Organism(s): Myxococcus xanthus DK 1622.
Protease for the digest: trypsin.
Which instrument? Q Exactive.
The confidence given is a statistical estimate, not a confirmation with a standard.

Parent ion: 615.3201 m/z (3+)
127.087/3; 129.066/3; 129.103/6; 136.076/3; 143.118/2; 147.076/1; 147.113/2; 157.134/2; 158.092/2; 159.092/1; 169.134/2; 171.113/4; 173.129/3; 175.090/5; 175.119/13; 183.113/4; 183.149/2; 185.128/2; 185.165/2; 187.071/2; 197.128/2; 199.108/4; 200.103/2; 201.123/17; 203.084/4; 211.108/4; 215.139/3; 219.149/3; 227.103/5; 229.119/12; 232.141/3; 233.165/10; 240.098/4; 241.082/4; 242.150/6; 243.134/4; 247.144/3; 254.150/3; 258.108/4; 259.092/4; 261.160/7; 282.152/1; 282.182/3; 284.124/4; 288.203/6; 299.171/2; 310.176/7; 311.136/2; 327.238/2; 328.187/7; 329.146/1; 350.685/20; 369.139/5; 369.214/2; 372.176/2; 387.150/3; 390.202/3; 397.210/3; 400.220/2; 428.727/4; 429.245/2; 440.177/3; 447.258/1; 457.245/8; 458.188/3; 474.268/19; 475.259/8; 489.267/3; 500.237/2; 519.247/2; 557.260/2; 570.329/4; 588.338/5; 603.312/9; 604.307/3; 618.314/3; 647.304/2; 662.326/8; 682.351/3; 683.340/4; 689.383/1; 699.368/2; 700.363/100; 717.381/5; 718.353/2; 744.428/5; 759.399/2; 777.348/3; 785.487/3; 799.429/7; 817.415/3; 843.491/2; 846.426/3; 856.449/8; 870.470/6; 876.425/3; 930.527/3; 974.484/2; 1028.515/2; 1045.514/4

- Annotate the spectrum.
  - 175.119: y1 +R
- 474.268: y4 +GIE
- 603.312: y5 +E
- 700.363: y6 +P
- 350.685: y6++
- 799.429: y7 +V
- 400.220: y7++
- 870.470: y8 +A
- 229.119: b2 +EV
- 328.187: b3 +V
- 475.259: b4 +F
- 588.338: b5 +I
- 717.381: b6 +E
- 846.426: b7 +E
- 974.484: b8 +Q
- 1045.514: b9 +A
- 158.092: y1-NH3
- 682.351: y6-H2O
- 683.340: y6-NH3
- 211.108: b2-H2O
- 310.176: b3-H2O
- 457.245: b4-H2O
- 570.329: b5-H2O
- 699.368: b6-H2O
- 201.123: a2
- 447.258: a4
- 689.383: a6
- 143.118: AV-CO internal
- 169.134: VP-CO internal
- 171.113: AV internal
- 187.071: EG internal
- 197.128: VP internal
- 199.108: PE-CO internal
- 200.103: QA internal
- 215.139: IE-CO internal
- 219.149: VF-CO internal
- 227.103: PE internal
- 233.165: FI-CO internal
- 240.098: EQ-H2O internal
- 241.082: EE-H2O internal
- 243.134: IE internal
- 247.144: VF internal
- 258.108: EQ internal
- 259.092: EE internal
- 261.160: FI internal
- 284.124: PEG internal
- 299.171: QAV internal
- 311.136: EQA-H2O internal
- 329.146: EQA internal
- 369.139: EEQ-H2O internal
- 372.176: IEE internal
- 387.150: EEQ internal
- 390.202: FIE internal
- 397.210: AVPE internal
- 458.188: EEQA internal
- 500.237: IEEQ internal
- 519.247: FIEE internal

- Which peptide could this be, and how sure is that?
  {"EVVFIEEQAVPEGIER": "confident"}

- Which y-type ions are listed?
  y1, y4, y5, y6, y7 and y8.

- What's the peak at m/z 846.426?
  Identity of m/z 846.426: b7 - the first 7 residues (EVVFIEE), charge 1+.

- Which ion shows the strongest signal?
  m/z 700.363 is identified as y6, representing the last 6 residues (PEGIER), charge 1+.

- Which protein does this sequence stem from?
  Acetyltransferase, GNAT family (MXAN_3054, Q1D7W1), residues 30 to 45.